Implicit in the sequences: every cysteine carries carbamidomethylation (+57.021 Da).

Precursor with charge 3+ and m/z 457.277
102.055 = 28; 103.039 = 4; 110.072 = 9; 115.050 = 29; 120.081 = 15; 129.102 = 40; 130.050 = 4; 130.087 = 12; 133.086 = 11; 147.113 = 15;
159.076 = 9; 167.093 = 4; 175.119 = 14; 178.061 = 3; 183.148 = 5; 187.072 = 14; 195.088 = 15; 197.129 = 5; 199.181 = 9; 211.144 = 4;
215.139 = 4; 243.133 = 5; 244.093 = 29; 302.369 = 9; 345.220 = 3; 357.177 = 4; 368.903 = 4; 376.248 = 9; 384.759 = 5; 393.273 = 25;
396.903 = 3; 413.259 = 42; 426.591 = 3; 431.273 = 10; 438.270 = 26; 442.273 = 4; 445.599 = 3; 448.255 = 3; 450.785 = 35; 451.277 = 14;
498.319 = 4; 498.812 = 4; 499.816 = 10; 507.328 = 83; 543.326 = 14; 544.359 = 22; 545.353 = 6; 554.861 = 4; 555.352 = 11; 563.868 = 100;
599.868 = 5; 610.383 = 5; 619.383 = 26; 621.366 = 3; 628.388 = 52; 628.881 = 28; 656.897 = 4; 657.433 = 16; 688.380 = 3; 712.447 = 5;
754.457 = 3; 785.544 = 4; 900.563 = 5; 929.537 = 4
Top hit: GGELLDKILRQK - near certain
Modified residues: none | Elemental formula: C60H108N18O18
Ion assignments: 102.055 = Imm-E; 115.050 = b2; 129.102 = y1-H2O; 130.087 = y1-NH3; 147.113 = y1; 159.076 = internal-GE-CO; 187.072 = internal-GE; 215.139 = internal-EL-CO; 243.133 = internal-EL; 244.093 = b3; 357.177 = b4; 376.248 = y9+++; 384.759 = y6-NH3++; 393.273 = y6++; 431.273 = y3; 438.270 = y11+++; 442.273 = y7-NH3++; 450.785 = y7++; 451.277 = parent-H2O+++; 498.319 = y8-H2O++; 498.812 = y8-NH3++; 507.328 = y8++; 544.359 = y4; 554.861 = y9-H2O++; 555.352 = y9-NH3++; 563.868 = y9++; 619.383 = y10-H2O++; 628.388 = y10++; 656.897 = y11++; 657.433 = y5; 785.544 = y6; 900.563 = y7

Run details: The sample was taken from Homo sapiens. Recorded for this sample: material: cultured breast cancer cells. enzyme=trypsin. Frag. method: HCD.